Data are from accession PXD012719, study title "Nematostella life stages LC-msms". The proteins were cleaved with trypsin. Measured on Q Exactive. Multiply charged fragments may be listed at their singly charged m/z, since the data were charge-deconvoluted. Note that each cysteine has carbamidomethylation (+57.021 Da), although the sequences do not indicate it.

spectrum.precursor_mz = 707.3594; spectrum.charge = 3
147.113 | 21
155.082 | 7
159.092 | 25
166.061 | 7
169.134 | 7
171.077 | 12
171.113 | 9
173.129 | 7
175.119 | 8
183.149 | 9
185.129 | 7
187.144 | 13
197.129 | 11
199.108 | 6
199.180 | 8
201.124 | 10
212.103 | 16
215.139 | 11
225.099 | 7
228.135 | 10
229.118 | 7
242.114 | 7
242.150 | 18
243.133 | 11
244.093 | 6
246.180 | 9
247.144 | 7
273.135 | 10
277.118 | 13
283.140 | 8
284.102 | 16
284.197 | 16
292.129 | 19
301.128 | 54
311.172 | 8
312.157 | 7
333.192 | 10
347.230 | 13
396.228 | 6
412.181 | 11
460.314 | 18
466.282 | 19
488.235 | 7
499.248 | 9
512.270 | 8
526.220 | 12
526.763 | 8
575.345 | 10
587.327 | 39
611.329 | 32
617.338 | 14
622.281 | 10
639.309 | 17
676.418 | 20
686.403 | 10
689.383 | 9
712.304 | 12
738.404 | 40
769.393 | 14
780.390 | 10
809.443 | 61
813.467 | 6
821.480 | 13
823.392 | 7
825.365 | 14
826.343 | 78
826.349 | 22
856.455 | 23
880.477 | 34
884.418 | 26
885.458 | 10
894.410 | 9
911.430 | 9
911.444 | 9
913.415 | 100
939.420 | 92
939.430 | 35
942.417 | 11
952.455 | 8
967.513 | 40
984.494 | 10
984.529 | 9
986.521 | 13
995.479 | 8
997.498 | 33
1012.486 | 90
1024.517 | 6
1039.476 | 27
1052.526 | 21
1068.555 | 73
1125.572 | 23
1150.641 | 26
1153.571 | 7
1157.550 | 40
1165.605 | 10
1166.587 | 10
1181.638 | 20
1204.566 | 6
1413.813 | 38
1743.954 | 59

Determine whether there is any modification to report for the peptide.
Nope.

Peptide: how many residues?
Its length is 19 residues.

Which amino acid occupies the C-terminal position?
K, that is, lysine.

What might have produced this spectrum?
YHPNAENLLTSAAYDLTVK [firm, 99%]

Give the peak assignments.
y1: 147.113
y2: 246.180
a2: 273.135
internal-PNA: 283.140
b5^2: 292.129
b2: 301.128
y3: 347.230
internal-PNAE: 412.181
y4: 460.314
b9^2: 526.763
y5: 575.345
internal-PNAENL: 639.309
b6: 712.304
y6: 738.404
y7: 809.443
b7: 826.349
y8: 880.477
a8: 911.444
b8: 939.430
y9: 967.513
a9: 1024.517
b9: 1052.526
y10: 1068.555
a10: 1125.572
b10: 1153.571
y11: 1181.638

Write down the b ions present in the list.
b2, b5, b6, b7, b8, b9 and b10.